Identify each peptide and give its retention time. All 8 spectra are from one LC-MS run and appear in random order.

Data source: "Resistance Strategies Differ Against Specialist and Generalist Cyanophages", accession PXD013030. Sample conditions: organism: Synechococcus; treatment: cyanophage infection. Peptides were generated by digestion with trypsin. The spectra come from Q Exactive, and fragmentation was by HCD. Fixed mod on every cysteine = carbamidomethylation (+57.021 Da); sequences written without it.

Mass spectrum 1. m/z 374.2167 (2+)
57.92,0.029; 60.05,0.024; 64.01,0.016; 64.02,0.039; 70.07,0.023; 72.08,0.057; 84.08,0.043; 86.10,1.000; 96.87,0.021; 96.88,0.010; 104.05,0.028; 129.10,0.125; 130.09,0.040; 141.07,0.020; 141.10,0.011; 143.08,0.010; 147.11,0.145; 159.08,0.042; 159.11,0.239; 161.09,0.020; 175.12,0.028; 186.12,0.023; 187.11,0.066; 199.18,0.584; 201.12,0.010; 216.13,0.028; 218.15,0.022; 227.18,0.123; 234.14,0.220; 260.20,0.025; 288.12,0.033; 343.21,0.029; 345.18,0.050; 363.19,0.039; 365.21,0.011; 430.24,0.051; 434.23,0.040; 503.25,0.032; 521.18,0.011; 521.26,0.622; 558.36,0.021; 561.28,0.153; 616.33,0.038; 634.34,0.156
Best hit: LLSAESK
Probability correct: 99%
Fragment ions:
147.11: y1
234.14: y2
363.19: y3
434.23: y4
521.26: y5
634.34: y6
227.18: b2
129.10: y1-H2O
130.09: y1-NH3
216.13: y2-H2O
345.18: y3-H2O
503.25: y5-H2O
616.33: y6-H2O
199.18: a2
365.21: prec-H2O²⁺
141.07: internal SA-H2O
159.08: internal SA
201.12: internal LS
288.12: internal SAE
60.05: imm(S)
84.08: imm(K-NH3)
86.10: imm(L/I)
tR = 51.9 min

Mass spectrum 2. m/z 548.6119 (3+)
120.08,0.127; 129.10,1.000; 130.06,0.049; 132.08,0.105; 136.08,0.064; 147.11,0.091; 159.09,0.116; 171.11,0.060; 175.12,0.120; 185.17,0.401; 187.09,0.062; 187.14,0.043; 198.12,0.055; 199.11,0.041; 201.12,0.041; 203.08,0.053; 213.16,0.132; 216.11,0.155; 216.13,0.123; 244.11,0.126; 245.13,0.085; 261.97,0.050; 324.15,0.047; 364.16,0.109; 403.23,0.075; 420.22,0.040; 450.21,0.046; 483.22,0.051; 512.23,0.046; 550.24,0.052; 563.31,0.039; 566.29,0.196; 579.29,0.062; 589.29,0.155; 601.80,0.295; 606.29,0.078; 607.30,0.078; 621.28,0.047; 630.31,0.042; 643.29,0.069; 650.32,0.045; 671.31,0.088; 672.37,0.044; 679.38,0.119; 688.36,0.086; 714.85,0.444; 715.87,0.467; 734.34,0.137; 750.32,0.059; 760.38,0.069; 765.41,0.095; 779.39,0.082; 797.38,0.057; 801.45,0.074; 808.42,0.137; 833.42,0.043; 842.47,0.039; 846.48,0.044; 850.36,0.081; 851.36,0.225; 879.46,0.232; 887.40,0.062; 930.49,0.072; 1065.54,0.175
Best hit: SKPEHWAEIYVER
Probability correct: 99%
Fragment ions:
175.12: y1
403.23: y3
566.29: y4
679.38: y5
808.42: y6
879.46: y7
1065.54: y8
601.80: y9²⁺
714.85: y11²⁺
216.13: b2
579.29: b5
483.22: b8²⁺
198.12: b2-H2O
199.11: b2-NH3
364.16: internal PEH
550.24: internal PEHW
621.28: internal PEHWA
750.32: internal PEHWAE
136.08: imm(Y)
159.09: imm(W)
tR = 109.5 min

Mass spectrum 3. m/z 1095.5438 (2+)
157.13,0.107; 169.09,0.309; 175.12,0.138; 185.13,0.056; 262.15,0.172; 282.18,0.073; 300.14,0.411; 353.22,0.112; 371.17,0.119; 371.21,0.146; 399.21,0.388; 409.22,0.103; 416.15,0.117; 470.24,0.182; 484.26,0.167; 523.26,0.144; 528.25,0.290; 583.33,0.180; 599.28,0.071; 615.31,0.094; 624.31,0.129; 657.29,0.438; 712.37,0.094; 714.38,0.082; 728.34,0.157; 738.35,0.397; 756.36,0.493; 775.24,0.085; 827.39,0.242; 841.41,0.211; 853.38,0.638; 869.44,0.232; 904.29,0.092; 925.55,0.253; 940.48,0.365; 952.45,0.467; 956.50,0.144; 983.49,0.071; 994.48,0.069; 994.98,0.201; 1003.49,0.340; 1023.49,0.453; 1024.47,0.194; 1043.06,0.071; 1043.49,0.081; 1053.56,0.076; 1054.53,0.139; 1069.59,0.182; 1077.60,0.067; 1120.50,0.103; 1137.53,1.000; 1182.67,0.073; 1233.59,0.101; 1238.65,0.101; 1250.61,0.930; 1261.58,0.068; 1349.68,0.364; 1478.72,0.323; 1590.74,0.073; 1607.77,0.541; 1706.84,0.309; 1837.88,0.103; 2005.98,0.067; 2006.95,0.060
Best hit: AIPAMVEEVINAVDNTNFSR
Probability correct: 99%
Fragment ions:
175.12: y1
262.15: y2
409.22: y3
523.26: y4
624.31: y5
738.35: y6
853.38: y7
952.45: y8
1023.49: y9
1137.53: y10
1250.61: y11
1349.68: y12
1478.72: y13
1607.77: y14
1706.84: y15
1837.88: y16
2005.98: y18
1003.49: y18²⁺
185.13: b2
282.18: b3
353.22: b4
484.26: b5
583.33: b6
712.37: b7
841.41: b8
940.48: b9
1053.56: b10
1238.65: b12
1120.50: y10-NH3
1233.59: y11-NH3
1590.74: y14-NH3
994.48: y18-H2O²⁺
994.98: y18-NH3²⁺
157.13: a2
300.14: internal PAM
399.21: internal PAMV
528.25: internal PAMVE
657.29: internal PAMVEE
tR = 228.1 min

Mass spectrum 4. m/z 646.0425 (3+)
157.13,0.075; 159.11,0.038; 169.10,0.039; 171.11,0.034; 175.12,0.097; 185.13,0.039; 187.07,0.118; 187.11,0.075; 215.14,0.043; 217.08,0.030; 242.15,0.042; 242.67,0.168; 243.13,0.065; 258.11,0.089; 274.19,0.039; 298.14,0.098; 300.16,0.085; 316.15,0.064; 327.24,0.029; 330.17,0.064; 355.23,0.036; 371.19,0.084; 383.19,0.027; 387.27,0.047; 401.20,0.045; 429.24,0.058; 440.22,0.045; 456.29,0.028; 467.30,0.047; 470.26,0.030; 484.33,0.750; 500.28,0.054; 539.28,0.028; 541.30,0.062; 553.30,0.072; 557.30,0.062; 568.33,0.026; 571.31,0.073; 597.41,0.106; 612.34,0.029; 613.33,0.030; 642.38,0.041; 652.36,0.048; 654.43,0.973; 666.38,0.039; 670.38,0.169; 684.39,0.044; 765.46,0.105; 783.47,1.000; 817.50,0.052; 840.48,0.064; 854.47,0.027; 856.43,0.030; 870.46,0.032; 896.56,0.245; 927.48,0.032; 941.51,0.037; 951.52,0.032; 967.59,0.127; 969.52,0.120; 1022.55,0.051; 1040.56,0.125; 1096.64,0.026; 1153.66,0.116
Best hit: VSELAGLLGEAIEGLPLVR
Probability correct: 99%
Fragment ions:
175.12: y1
274.19: y2
387.27: y3
484.33: y4
242.67: y4²⁺
597.41: y5
654.43: y6
896.56: y8
967.59: y9
1096.64: y10
187.11: b2
316.15: b3
429.24: b4
557.30: b6
670.38: b7
783.47: b8
840.48: b9
969.52: b10
1040.56: b11
1153.66: b12
467.30: y4-NH3
568.33: y11-H2O²⁺
169.10: b2-H2O
298.14: b3-H2O
539.28: b6-H2O
652.36: b7-H2O
951.52: b10-H2O
1022.55: b11-H2O
159.11: a2
642.38: a7
157.13: internal LA-CO
171.11: internal GL
185.13: internal LA
187.07: internal GE
215.14: internal EL-CO
217.08: internal SE
242.15: internal LAG
243.13: internal EL
258.11: internal GEA
300.16: internal LGE
330.17: internal SEL
355.23: internal LAGL
371.19: internal ELAG
tR = 228.3 min

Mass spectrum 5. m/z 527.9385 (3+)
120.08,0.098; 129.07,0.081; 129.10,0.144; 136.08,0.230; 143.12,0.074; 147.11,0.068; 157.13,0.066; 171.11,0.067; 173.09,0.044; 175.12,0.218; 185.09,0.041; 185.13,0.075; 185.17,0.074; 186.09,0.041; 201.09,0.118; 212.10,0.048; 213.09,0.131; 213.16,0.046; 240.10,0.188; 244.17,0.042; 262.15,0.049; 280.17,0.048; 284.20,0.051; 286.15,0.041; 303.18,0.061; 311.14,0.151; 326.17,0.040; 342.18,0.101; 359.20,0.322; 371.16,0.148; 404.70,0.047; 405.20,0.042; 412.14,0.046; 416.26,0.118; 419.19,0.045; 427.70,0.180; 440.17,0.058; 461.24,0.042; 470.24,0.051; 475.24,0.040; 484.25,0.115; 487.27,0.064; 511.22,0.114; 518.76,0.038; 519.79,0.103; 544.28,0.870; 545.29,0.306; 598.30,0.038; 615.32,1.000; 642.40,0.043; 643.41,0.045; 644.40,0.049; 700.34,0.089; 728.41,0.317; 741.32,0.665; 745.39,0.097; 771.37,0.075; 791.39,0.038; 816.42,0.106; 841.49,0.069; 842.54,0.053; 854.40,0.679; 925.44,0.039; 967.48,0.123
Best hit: ERENPDLLAGQPSR
Probability correct: 99%
Fragment ions:
175.12: y1
262.15: y2
359.20: y3
487.27: y4
544.28: y5
615.32: y6
728.41: y7
841.49: y8
286.15: b2
741.32: b6
371.16: b6²⁺
854.40: b7
427.70: b7²⁺
967.48: b8
484.25: b8²⁺
342.18: y3-NH3
470.24: y4-NH3
598.30: y6-NH3
419.19: b7-NH3²⁺
475.24: b8-H2O²⁺
129.07: internal AG
157.13: internal LA-CO
185.09: internal PS
185.13: internal LA
186.09: internal GQ
212.10: internal NP
213.09: internal PD
326.17: internal PDL
tR = 84.4 min

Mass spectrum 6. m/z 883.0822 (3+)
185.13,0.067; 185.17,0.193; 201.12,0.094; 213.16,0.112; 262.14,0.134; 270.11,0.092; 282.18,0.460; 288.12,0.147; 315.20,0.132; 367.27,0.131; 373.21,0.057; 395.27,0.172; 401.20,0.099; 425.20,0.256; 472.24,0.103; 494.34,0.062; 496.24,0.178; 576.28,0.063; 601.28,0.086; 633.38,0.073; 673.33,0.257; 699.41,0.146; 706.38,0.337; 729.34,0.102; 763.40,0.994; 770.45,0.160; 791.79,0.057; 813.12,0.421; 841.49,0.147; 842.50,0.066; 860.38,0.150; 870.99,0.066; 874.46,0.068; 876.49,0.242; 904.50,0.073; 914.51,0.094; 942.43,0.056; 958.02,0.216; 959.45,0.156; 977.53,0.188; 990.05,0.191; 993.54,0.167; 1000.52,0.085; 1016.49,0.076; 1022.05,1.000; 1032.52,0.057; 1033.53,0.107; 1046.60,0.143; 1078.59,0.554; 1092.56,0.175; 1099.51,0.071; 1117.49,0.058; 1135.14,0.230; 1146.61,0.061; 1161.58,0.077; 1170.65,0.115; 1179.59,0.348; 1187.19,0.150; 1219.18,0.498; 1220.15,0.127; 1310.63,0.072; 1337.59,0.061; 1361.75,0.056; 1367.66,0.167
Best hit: ATDLAEQMVGTYGMSDTLGPLAYDK
Probability correct: 99%
Fragment ions:
262.14: y2
425.20: y3
496.24: y4
706.38: y6
763.40: y7
876.49: y8
977.53: y9
1092.56: y10
1179.59: y11
1310.63: y12
1367.66: y13
288.12: b3
401.20: b4
472.24: b5
601.28: b6
729.34: b7
860.38: b8
959.45: b9
1337.59: b13
1161.58: y11-H2O
270.11: b3-H2O
942.43: b9-NH3
1099.51: b11-H2O
373.21: a4
282.18: internal PLA
tR = 210.8 min

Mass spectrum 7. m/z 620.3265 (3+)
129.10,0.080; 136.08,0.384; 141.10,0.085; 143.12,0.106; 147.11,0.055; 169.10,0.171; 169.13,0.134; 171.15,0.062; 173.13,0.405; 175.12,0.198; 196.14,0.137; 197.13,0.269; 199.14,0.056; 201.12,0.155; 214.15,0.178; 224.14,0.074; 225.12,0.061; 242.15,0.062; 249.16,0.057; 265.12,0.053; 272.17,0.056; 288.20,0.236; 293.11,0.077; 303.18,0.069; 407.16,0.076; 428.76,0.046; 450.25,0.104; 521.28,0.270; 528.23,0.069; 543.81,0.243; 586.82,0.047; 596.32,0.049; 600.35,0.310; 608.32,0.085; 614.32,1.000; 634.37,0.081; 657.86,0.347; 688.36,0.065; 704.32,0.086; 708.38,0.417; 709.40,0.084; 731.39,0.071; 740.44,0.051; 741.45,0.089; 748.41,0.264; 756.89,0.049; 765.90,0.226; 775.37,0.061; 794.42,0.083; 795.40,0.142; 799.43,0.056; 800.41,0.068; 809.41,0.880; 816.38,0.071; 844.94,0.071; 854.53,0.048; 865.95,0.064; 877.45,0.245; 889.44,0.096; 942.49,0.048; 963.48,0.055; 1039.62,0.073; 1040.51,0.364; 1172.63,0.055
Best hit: QLSDTDITEQINGLRR
Probability correct: 99%
Fragment ions:
175.12: y1
428.76: y7²⁺
543.81: y9²⁺
600.35: y10²⁺
657.86: y11²⁺
708.38: y12²⁺
765.90: y13²⁺
809.41: y14²⁺
865.95: y15²⁺
242.15: b2
756.89: y13-H2O²⁺
800.41: y14-H2O²⁺
224.14: b2-H2O
225.12: b2-NH3
528.23: b5-NH3
214.15: a2
614.32: prec-H2O³⁺
Probably mixed in: SIYENIAFGAR, 2+, precursor 620.82. Ions: b2 201.12, y3 303.18, y4 450.25, y5 521.28, y6 634.37, y7 748.41, y8 877.45
tR = 146.6 min

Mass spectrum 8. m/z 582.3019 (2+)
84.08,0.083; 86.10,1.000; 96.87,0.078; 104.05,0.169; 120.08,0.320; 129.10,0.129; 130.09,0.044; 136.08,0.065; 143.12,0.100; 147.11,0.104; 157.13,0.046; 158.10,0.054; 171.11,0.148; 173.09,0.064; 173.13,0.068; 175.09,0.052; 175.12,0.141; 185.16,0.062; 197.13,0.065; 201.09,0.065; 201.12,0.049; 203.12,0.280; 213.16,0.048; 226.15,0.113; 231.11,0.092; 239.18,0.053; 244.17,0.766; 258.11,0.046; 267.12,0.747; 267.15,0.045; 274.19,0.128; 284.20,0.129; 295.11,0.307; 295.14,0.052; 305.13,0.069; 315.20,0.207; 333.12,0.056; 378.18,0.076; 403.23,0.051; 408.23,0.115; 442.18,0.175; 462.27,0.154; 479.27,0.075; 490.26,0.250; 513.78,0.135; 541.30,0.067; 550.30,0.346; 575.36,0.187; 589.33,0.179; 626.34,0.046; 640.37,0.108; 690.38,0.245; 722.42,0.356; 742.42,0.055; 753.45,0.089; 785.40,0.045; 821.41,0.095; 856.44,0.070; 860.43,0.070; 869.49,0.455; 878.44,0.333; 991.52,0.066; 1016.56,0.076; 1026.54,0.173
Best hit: M[Oxidation]FFFLFAPK
Probability correct: 99%
Fragment ions:
147.11: y1
244.17: y2
315.20: y3
462.27: y4
575.36: y5
722.42: y6
869.49: y7
1016.56: y8
295.11: b2
442.18: b3
129.10: y1-H2O
130.09: y1-NH3
226.15: y2-H2O
231.11: b2-CH4SO
378.18: b3-CH4SO
785.40: b6-CH4SO
856.44: b7-CH4SO
267.12: a2
550.30: prec-CH4SO²⁺
295.14: internal FF
408.23: internal FFL
479.27: internal FLFA
84.08: imm(K-NH3)
86.10: imm(L/I)
104.05: imm(M)
120.08: imm(F)
Probably mixed in: VALVEAGIIGMTVSEVR, 3+, precursor 582.00. Ions: b2 171.11, y1 175.12, y2 274.19, b3 284.20, y4 490.26, y5 589.33, b7 640.37, y6 690.38, b8 753.45, y7 821.41, y8 878.44, y9 991.52
tR = 216.4 min